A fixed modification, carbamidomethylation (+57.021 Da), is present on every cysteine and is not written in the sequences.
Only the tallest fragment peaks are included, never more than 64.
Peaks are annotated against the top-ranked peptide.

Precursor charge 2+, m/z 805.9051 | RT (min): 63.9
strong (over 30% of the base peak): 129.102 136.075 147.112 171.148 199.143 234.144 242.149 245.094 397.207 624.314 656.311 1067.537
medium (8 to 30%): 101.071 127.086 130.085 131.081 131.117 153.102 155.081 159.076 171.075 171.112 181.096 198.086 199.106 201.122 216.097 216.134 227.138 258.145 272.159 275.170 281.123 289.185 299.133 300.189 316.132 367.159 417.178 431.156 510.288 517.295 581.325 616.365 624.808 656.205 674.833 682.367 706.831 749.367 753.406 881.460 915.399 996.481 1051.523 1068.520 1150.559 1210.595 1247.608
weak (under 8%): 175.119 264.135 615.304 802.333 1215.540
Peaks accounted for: 199.14 [b2], 656.31 [y12^2], 171.15 [a2], 136.08 [Imm-Y], 234.14 [y2], 397.21 [y3], 147.11 [y1], 129.10 [y1-H2O], 624.31 [y12-CH4SO^2], 245.09 [internal PM(ox)], 1067.54 [y10], 101.07 [Imm-Q], 706.83 [y13^2], 300.19 [b3], 181.10 [internal TP-H2O], 431.16 [internal PM(ox)AD], 996.48 [y9], 130.09 [y1-NH3], 510.29 [y4], 171.11 [internal TP-CO], 881.46 [y8], 674.83 [y13-CH4SO^2], 216.13 [y2-H2O], 201.12 [internal VT], 682.37 [y6], 581.33 [y5], 316.13 [internal PM(ox)A], 1150.56 [y11-CH4SO], 199.11 [internal TP], 753.41 [y7], 417.18 [internal TPM(ox)A], 615.30 [b6]
Rank 1: VVTPM(ox)ADQATALYSK (99%)
Modifications: oxidation on M5; Chemical formula: C70H115N17O24S; Precursor error: -4.0 ppm; Cleavages seen: 12 of 14; Precursor neutral mass: 1609.796 Da; Stretches of unproven order: P4-M5

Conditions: enzyme=trypsin. Peptides were fragmented with HCD and the spectra were recorded on Q Exactive.